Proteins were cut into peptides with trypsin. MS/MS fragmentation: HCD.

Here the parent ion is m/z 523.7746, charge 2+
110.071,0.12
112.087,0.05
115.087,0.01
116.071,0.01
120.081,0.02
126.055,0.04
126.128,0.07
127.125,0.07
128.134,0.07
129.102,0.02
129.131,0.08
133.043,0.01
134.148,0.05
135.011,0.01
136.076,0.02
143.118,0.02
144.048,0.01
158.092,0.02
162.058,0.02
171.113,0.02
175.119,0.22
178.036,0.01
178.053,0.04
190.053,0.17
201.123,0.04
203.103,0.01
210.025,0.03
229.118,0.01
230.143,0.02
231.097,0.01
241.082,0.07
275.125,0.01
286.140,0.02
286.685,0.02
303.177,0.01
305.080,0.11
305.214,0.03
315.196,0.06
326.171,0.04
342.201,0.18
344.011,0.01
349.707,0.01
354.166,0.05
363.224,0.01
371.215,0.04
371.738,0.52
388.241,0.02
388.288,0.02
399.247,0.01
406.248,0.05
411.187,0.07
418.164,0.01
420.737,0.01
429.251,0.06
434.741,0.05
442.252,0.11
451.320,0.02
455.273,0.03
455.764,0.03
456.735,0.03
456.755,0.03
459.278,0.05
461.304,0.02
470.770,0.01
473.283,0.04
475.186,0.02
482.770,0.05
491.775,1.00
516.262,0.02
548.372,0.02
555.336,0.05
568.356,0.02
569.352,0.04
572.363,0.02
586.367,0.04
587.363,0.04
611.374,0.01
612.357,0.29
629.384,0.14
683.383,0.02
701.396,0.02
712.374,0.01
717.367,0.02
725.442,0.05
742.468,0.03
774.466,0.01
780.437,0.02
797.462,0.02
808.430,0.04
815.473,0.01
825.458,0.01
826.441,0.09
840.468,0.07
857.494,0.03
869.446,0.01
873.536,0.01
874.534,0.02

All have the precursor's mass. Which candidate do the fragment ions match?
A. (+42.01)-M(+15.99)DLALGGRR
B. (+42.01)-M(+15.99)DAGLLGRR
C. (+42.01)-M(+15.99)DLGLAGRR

C; (+42.01)-M(+15.99)DLGLAGRR. How many b and y ions does each candidate match? 11 for A, 8 for B and 16 for C.

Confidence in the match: near certain
Assigned peaks:
ion	m/z
Imm-R-NH3	112.087
int LG-CO	143.118
y1-NH3	158.092
a1	162.058
int LG	171.113
y1	175.119
b1	190.053
int DL-CO	201.123
int DL	229.118
y4^2	230.143
b2-CH4SO	241.082
int DLG	286.140
y5^2	286.685
b2	305.080
y6^2	315.196
b3-CH4SO	354.166
y7-NH3^2	363.224
y3-NH3	371.215
y7^2	371.738
y3	388.241
b4-CH4SO	411.187
b3	418.164
y8-NH3^2	420.737
y8^2	429.251
y4-NH3	442.252
y4	459.278
b4	475.186
precursor-CH4SO^2	491.775
y5-NH3	555.336
y5	572.363
y6-NH3	612.357
y6	629.384
y7-NH3	725.442
y7	742.468
b8-CH4SO	808.430
y8-NH3	840.468
y8	857.494